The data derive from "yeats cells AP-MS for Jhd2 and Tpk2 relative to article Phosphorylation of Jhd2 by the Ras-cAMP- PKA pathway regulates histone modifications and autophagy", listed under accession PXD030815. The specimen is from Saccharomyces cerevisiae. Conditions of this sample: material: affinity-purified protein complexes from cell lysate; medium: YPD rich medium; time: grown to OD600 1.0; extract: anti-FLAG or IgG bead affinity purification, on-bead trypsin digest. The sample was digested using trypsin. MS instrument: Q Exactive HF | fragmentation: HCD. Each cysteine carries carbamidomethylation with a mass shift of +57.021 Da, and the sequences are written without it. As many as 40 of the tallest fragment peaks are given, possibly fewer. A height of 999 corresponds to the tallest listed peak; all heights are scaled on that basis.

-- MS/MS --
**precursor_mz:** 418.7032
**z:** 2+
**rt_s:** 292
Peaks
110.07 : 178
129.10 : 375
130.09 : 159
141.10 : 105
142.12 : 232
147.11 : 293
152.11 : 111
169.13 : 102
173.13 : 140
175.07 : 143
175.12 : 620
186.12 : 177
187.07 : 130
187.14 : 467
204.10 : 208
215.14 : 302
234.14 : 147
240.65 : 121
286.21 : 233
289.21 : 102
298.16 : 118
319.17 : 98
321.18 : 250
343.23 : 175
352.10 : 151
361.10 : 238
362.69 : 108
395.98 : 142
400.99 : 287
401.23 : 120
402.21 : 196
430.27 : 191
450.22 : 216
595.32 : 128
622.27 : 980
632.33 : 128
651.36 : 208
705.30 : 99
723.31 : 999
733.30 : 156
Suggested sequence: LTGDESSK - 0.99
Chemical formula: C33H57N9O16; Error: -0.6 ppm; Cleavages seen: 6 of 7; Precursor neutral mass: 835.392 Da
Annotation: 723.31 is y7, 622.27 is y6, 187.14 is a2, 129.10 is y1-18, 215.14 is b2, 147.11 is y1, 321.18 is y3, 450.22 is y4, 130.09 is y1-17, 234.14 is y2, 175.07 is internal SS, 705.30 is y7-18